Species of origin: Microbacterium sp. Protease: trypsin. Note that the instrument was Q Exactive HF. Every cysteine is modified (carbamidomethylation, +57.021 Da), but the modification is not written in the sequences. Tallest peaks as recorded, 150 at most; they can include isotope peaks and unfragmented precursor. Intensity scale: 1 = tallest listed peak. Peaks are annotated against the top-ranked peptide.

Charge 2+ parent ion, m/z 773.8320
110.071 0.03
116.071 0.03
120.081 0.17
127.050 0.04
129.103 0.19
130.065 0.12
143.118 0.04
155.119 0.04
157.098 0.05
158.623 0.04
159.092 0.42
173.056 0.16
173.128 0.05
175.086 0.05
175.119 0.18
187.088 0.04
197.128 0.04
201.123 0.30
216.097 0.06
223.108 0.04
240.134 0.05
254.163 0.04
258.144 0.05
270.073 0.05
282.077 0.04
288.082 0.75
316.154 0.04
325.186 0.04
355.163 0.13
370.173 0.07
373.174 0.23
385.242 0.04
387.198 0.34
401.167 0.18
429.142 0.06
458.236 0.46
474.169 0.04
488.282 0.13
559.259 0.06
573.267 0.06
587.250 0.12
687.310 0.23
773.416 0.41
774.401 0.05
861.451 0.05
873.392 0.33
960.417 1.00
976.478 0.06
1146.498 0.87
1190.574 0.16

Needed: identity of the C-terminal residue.
D = aspartate.

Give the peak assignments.
387.198  y3 +PRD
458.236  y4 +A
573.267  y5 +D
687.310  y6 +N
873.392  y7 +W
960.417  y8 +S
1146.498  y9 +W
173.056  b2 +GD
288.082  b3 +D
401.167  b4 +I
587.250  b5 +W
370.173  y3-NH3
270.073  b3-H2O
373.174  a4
254.163  PR internal
159.092  immonium W

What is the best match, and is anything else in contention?
1) GDDIWSWNDAPRD - 0.99

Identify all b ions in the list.
b2, b3, b4 and b5.

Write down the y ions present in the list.
y3, y4, y5, y6, y7, y8 and y9.

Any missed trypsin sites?
1 missed, following R12.